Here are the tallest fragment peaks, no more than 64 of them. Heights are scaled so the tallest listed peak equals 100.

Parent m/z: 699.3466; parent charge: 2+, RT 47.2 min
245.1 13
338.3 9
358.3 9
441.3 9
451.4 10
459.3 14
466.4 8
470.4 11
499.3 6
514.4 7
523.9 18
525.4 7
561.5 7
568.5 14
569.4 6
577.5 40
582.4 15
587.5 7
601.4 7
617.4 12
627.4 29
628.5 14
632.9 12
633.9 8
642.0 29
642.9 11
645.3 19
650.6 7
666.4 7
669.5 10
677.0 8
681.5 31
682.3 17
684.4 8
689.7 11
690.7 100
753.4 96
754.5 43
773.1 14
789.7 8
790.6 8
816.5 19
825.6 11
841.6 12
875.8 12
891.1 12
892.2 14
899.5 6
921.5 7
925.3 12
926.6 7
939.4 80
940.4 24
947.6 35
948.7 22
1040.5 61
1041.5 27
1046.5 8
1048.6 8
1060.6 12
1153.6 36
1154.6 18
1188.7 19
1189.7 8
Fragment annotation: 582.4 y5, 753.4 y7 +GN, 939.4 y8 +W, 470.4 y8^2+, 1040.5 y9 +T, 1153.6 y10 +L, 577.5 y10^2+, 245.1 b2 +LM, 358.3 b3 +L, 459.3 b4 +T, 645.3 b5 +W, 816.5 b7 +GN, 921.5 y8-H2O, 568.5 y10-H2O^2+, 441.3 b4-H2O, 627.4 b5-H2O, 684.4 b6-H2O, 617.4 a5, 690.7 parent-H2O^2+, 628.5 b5-H2O M+1, 754.5 y7 M+1, 940.4 y8 M+1, 1041.5 y9 M+1, 1154.6 y10 M+1
Top hit: LMLTWGNNYASK (0.99)
PTMs: none
Chemical formula: C63H96N16O18S
Calculated monoisotopic mass: 1396.6809 Da
Error: -1.6 ppm
Cleavages seen: 5 of 11
Neutral mass: 1396.679 Da
Stretches of unproven order: L1-M2, G6-N7, N8-K12

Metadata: Organism(s): Chlamydomonas reinhardtii. Experimental condition: run type: fraction series; material: whole cells; fraction: 50. Peptides were generated by digestion with trypsin. Fragmentation used: CID. Low-resolution MS/MS; allow 0.5 m/z on fragment masses.